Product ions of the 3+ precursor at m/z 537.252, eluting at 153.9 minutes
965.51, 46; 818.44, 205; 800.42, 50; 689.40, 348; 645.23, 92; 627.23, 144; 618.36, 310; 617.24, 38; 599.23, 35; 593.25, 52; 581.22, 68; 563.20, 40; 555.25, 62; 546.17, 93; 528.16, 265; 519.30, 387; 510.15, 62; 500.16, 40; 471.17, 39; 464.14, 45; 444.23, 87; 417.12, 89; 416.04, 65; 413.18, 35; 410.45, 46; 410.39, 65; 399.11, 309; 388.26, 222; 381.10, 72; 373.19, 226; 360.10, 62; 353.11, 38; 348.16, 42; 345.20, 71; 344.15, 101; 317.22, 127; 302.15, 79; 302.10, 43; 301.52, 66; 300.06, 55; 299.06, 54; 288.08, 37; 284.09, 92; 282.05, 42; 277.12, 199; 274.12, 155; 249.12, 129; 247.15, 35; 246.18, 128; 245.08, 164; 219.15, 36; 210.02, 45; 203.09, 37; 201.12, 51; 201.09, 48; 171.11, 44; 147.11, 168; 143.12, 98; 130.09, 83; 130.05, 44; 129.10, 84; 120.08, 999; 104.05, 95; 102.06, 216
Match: EGDDEVFEAVMAAVK
Assignment confidence: secure, 99%
Runners-up: nothing close
Monoisotopic mass: 1608.7341 Da
Share of listed intensity explained: 81%
Backbone bonds with an ion: 12 of 14
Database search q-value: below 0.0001
From protein: NADP-dependent oxidoreductase domain-containing protein (DPMN_014309, A0A9D4S3C2)
Order not fixed by the main ion series: E1-D3
Assignments:
965.51, 46 y_9; 818.44, 205 y_8; 800.42, 50 n/a; 689.40, 348 y_7; 645.23, 92 b_6; 627.23, 144 b_6-18; 618.36, 310 y_6; 617.24, 38 a_6; 599.23, 35 n/a; 593.25, 52 n/a; 581.22, 68 n/a; 563.20, 40 n/a; 555.25, 62 n/a; 546.17, 93 b_5; 528.16, 265 b_5-18; 519.30, 387 y_5; 510.15, 62 n/a; 500.16, 40 n/a; 471.17, 39 n/a; 464.14, 45 n/a; 444.23, 87 n/a; 417.12, 89 b_4; 416.04, 65 n/a; 413.18, 35 n/a; 410.45, 46 n/a; 410.39, 65 n/a; 399.11, 309 b_4-18; 388.26, 222 y_4; 381.10, 72 n/a; 373.19, 226 internal-AVMA; 360.10, 62 n/a; 353.11, 38 n/a; 348.16, 42 internal-FEA; 345.20, 71 n/a; 344.15, 101 internal-DEV; 317.22, 127 y_3; 302.15, 79 internal-AVM; 302.10, 43 b_3; 301.52, 66 n/a; 300.06, 55 n/a; 299.06, 54 n/a; 288.08, 37 internal-GDD; 284.09, 92 b_3-18; 282.05, 42 n/a; 277.12, 199 internal-FE; 274.12, 155 internal-MAA; 249.12, 129 internal-FE-28; 247.15, 35 internal-VF; 246.18, 128 y_2; 245.08, 164 internal-DE; 219.15, 36 internal-VF-28; 210.02, 45 n/a; 203.09, 37 internal-MA; 201.12, 51 n/a; 201.09, 48 internal-EA; 171.11, 44 internal-AV; 147.11, 168 y_1; 143.12, 98 internal-AV-28; 130.09, 83 y_1-17; 130.05, 44 n/a; 129.10, 84 y_1-18; 120.08, 999 immonium F; 104.05, 95 immonium M; 102.06, 216 a_1

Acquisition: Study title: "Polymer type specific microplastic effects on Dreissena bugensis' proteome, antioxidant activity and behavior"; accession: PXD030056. Species sampled: Dreissena rostriformis bugensis. enzyme=trypsin. Instrument: Q Exactive HF-X.